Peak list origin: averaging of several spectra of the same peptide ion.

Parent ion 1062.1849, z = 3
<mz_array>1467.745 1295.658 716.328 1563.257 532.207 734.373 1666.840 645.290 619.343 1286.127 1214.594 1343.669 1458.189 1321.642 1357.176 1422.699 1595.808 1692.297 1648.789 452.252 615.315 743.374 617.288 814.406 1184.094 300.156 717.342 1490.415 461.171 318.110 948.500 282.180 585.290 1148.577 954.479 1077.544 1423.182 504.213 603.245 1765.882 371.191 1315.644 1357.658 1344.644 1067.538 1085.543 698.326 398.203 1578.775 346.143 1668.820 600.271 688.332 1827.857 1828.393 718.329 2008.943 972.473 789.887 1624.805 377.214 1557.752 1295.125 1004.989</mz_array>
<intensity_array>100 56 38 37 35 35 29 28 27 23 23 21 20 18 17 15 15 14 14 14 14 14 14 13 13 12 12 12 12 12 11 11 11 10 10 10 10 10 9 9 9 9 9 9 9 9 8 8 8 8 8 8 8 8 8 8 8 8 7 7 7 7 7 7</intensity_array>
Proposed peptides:
1. NPIAM(+15.99)AAGFACLNEVAQPGVHETLDELTTR, 0.80
2. NP(+15.99)IAMAAGFACLNEVAQPGVHETLDELTTR, 0.10
Localization is not certain.
Species: Escherichia coli
Ions assigned (best match): 282.18 [internal PIA] | 300.16 [internal EVA] | 377.21 [y3] | 619.34 [y5] | 717.34 [y6-17] | 734.37 [y6] | 789.89 [y14-17^2] | 948.50 [y8] | 1004.99 [y18^2] | 1077.54 [y9] | 1148.58 [y21^2] | 1214.59 [y10] | 1286.13 [y24^2] | 1295.66 [y11-18] | 1321.64 [y25^2] | 1467.75 [y13] | 1578.78 [y14-17] | 1595.81 [y14] | 1666.84 [y15] | 1765.88 [y16]

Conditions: Derived from Escherichia coli. Fragmentation type: HCD.